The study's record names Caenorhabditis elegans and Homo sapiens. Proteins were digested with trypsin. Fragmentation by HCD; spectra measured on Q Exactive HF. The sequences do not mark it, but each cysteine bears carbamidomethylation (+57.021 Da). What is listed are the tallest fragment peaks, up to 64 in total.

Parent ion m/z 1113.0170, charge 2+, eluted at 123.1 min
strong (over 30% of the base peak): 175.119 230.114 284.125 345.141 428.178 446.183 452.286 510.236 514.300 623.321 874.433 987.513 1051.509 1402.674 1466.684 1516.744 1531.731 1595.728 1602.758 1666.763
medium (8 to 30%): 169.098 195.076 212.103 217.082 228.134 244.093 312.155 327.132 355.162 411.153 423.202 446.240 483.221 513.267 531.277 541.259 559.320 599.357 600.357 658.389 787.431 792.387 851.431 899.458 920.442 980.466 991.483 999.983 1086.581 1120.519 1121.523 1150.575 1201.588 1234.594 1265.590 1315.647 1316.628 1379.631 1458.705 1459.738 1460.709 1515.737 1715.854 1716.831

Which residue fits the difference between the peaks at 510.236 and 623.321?
The gap is 113.085, which matches leucine or isoleucine (L/I), residue mass 113.084.

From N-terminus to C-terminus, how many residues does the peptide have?
Its length is 20 residues.

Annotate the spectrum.
175.119 (y1); 212.103 (b2-18); 217.082 (int DT); 230.114 (b2); 244.093 (int QD); 327.132 (b3-18); 345.141 (b3); 423.202 (y3); 428.178 (b4-18); 446.183 (b4); 510.236 (y4); 541.259 (b5-18); 559.320 (y5-64); 623.321 (y5); 658.389 (y6-64); 787.431 (y7-64); 851.431 (y7); 980.466 (y8); 987.513 (y9-64); 1051.509 (y9); 1086.581 (y10-64); 1150.575 (y10); 1265.590 (y11); 1315.647 (y12-64); 1379.631 (y12); 1402.674 (y13-64); 1466.684 (y13); 1531.731 (y14-64); 1595.728 (y14); 1602.758 (y15-64); 1666.763 (y15); 1715.854 (y16-64)

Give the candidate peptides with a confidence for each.
TQDTIAESNDVAEEVLSTM(+15.99)R (0.99)

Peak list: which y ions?
y1, y3, y4, y5, y7, y8, y9, y10, y11, y12, y13, y14 and y15.

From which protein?
ABC-type antigen peptide transporter (haf-4, Q9TZD9, Caenorhabditis elegans), residues 351 to 370.

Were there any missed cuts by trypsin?
There are none.